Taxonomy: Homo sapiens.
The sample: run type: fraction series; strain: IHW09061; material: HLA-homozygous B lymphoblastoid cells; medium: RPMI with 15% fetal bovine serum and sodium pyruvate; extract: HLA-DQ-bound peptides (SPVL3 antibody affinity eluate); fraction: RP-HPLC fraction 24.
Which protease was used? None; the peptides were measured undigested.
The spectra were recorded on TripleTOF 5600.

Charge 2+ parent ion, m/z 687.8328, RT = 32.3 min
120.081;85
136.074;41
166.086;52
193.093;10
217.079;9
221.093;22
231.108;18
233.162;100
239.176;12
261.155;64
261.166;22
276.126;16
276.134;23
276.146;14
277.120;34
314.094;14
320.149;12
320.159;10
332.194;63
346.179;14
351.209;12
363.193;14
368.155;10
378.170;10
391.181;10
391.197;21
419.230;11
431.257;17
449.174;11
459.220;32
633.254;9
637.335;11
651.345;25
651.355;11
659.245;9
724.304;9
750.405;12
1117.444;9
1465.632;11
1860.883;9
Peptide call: FIAVGYVDDTQF
Posterior probability: 0.99
Elemental formula: C65H91N13O20; Calculated monoisotopic mass: 1373.6503 Da; Intensity explained: 56%; Source protein: HLA class I histocompatibility antigen, A alpha chain (HLA-A, P04439); Residues: 46-57; Protein's organism: Homo sapiens; Stretches of unproven order: F1-I2, G5-Y6, D8-Q11
Ions assigned: {"imm(F)": 120.081, "imm(Y)": 136.074, "y1": 166.086, "int(DT)": 217.079, "a2": 233.162, "b2": 261.155, "y2-NH3": 277.120, "b3": 332.194, "y3-NH3": 378.170, "b4": 431.257, "b6": 651.355, "y6": 724.304, "b7": 750.405}